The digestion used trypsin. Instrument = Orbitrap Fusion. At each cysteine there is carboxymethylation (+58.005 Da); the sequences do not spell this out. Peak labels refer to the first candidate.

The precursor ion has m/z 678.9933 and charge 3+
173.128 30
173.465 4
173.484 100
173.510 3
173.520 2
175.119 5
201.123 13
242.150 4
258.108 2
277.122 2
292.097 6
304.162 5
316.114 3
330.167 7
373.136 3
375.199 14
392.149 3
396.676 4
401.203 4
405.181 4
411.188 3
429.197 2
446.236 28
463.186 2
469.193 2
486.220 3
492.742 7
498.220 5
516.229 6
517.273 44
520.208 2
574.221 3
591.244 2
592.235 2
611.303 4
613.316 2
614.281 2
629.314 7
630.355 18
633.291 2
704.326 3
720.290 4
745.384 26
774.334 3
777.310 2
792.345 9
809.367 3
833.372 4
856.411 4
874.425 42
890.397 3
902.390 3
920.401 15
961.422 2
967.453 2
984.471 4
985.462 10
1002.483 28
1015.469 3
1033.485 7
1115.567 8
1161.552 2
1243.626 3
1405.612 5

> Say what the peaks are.
* 175.119 = y1
* 304.162 = y2
* 375.199 = y3
* 446.236 = y4
* 517.273 = y5
* 630.355 = y6
* 745.384 = y7
* 874.425 = y8
* 1002.483 = y9
* 1115.567 = y10
* 1243.626 = y11
* 201.123 = b2
* 330.167 = b3
* 401.203 = b4
* 516.229 = b5
* 629.314 = b6
* 792.345 = b7
* 920.401 = b8
* 1033.485 = b9
* 1161.552 = b10
* 1405.612 = b12
* 856.411 = y8-18
* 984.471 = y9-18
* 985.462 = y9-17
* 492.742 = y9-18^2+
* 613.316 = y11-18^2+
* 809.367 = y14-17^2+
* 498.220 = b5-18
* 611.303 = b6-18
* 774.334 = b7-18
* 902.390 = b8-18
* 1015.469 = b9-18
* 173.128 = a2
* 242.150 = internal QL
* 258.108 = internal QE
* 277.122 = internal LM[Dioxidation]
* 292.097 = internal M[Dioxidation]Q
* 316.114 = internal EAD
* 373.136 = internal QED
* 392.149 = internal DLM[Dioxidation]
* 405.181 = internal LM[Dioxidation]Q
* 429.197 = internal LEAD
* 463.186 = internal ADLM[Dioxidation]
* 486.220 = internal LQED
* 520.208 = internal DLM[Dioxidation]Q

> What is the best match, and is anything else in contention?
1) SLEADLM[Dioxidation]QLQEDLAAAER | good